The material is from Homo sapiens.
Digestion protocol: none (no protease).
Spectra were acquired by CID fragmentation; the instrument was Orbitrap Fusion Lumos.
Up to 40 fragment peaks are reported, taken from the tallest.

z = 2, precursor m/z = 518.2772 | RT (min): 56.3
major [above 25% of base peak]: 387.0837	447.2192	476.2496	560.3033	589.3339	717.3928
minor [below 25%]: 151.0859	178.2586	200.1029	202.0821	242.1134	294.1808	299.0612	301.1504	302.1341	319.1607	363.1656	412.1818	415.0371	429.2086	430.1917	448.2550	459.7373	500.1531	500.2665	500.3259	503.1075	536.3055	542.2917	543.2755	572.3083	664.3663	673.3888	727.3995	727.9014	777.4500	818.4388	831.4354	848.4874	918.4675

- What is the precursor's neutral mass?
  The calculation (m/z − 1.00728) × 2 returns 1034.540 Da.

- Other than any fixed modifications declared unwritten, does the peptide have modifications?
  No, nothing to report.

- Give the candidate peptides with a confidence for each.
  * AQYLLQNSV: secure, 99%

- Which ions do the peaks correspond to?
  200.10 [b(2)] | 202.08 [internal NS] | 301.15 [y(3)-H2O] | 302.13 [y(3)-NH3] | 319.16 [y(3)] | 363.17 [b(3)] | 429.21 [y(4)-H2O] | 430.19 [y(4)-NH3] | 447.22 [y(4)] | 448.26 [a(4)] | 476.25 [b(4)] | 542.29 [y(5)-H2O] | 543.28 [y(5)-NH3] | 560.30 [y(5)] | 572.31 [b(5)-NH3] | 589.33 [b(5)] | 673.39 [y(6)] | 717.39 [b(6)] | 818.44 [y(7)-H2O] | 831.44 [b(7)] | 918.47 [b(8)]

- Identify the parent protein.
  Heterogeneous nuclear ribonucleoprotein K (HNRNPK, P61978), residues 447 to 455.